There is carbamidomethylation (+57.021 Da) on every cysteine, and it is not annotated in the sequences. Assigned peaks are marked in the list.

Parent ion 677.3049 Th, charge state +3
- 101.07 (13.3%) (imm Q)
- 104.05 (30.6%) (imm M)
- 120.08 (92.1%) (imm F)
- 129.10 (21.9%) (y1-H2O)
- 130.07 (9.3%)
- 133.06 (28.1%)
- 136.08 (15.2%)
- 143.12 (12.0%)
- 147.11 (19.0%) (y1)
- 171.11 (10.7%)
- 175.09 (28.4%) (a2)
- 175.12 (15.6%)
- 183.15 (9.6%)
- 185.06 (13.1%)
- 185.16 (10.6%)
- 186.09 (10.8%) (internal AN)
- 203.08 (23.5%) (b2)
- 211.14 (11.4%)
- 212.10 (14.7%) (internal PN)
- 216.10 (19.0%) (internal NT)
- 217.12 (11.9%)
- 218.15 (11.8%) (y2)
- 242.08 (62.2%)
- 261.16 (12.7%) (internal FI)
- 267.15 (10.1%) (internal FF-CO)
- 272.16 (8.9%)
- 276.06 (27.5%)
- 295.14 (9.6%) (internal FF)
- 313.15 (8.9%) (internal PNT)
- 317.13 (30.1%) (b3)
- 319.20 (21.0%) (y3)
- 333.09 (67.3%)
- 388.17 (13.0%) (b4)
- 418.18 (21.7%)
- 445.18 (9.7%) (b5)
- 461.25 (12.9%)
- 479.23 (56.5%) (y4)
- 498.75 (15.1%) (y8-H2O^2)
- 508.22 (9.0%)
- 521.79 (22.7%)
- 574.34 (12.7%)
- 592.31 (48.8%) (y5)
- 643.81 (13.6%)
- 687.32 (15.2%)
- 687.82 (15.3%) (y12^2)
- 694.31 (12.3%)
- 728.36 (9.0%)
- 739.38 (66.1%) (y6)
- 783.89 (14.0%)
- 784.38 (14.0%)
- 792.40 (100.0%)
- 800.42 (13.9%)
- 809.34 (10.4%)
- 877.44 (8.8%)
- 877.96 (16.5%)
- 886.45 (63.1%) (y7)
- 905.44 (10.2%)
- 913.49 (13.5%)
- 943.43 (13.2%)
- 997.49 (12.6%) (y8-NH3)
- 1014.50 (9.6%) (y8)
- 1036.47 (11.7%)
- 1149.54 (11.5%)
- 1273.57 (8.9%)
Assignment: MANAGPNTN[+0.9840]GSQFFICTAK
Certainty: probable
Runners-up: none
Chemical formula: C86H132N24O29S2
Theoretical neutral mass: 2028.9033 Da
Intensity explained: 50%
Backbone bonds with an ion: 13 of 18
Observed mass: 2028.893 Da

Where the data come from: The sample comes from Homo sapiens. Conditions of this sample: material: colorectal tissue, microdissected cells (FFPE); clinical group: adenoma. Fragmented using HCD.